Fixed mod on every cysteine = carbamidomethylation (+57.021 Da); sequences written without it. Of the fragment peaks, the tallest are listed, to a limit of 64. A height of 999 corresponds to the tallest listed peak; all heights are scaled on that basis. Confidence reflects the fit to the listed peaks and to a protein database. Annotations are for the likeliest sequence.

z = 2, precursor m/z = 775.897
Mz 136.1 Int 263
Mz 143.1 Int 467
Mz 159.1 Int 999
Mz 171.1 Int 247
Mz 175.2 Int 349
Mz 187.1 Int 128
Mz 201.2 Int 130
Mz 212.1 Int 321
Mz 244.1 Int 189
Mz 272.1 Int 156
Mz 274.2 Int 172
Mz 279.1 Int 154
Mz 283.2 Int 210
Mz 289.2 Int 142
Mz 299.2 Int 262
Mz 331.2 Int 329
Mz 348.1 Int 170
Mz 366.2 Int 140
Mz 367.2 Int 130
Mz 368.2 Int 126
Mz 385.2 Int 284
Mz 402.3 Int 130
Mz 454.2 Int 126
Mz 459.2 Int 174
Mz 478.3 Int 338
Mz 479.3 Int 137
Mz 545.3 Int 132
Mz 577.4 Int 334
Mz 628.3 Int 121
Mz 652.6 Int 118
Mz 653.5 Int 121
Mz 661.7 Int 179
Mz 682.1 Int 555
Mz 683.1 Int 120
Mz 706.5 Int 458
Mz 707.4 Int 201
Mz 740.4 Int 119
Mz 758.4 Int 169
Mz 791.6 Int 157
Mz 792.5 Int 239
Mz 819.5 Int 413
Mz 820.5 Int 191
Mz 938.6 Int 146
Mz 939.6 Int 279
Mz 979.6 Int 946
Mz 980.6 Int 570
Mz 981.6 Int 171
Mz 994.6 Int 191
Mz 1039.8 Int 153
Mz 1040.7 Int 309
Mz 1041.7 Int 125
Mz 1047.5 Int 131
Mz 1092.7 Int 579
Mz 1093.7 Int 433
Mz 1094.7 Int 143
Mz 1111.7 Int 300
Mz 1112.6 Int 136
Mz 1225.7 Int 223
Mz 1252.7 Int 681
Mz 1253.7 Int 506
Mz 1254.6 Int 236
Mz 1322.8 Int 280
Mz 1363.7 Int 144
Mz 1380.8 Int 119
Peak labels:
| m/z | ion |
|---|---|
| 175.2 | y1 |
| 274.2 | y2 |
| 331.2 | y3 |
| 478.3 | y4 |
| 577.4 | y5 |
| 706.5 | y6 |
| 819.5 | y7 |
| 979.6 | y8 |
| 1092.7 | y9 |
| 1252.7 | y10 |
| 1380.8 | y11 |
| 171.1 | b2 |
| 299.2 | b3 |
| 459.2 | b4 |
| 1363.7 | y11-NH3 |
| 143.1 | a2 |
| 479.3 | y4 iso1 |
| 707.4 | y6 iso1 |
| 820.5 | y7 iso1 |
| 980.6 | y8 iso1 |
| 1093.7 | y9 iso1 |
| 1253.7 | y10 iso1 |
Proposed peptides: {"GIQCLCLEVFGVR": 0.99}
Mods: only the fixed ones
Chemical formula: C67H111N19O19S2
Calculated mass: 1549.7745 Da
Share of listed intensity explained: 48%
Bond coverage: 11 of 12
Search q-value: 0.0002
From protein: Mitochondrial intermediate peptidase, putative (Tb10.6k15.0490, Q389Z4)
Taxon: Trypanosoma brucei
Observed mass: 1549.779 Da
Stretches of unproven order: G1-I2

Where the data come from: Sample origin: Trypanosoma brucei. Recorded for this sample: strain: procyclic form 29-13; material: mitochondrial extract; extract: streptavidin pulldown of biotinylated proteins; genotype: RESC6-TurboID, RESC14 RNAi. Peptides were produced with trypsin as the protease. Spectra were recorded on Orbitrap Fusion Lumos using HCD fragmentation. Fragment m/z values are accurate only to about 0.5.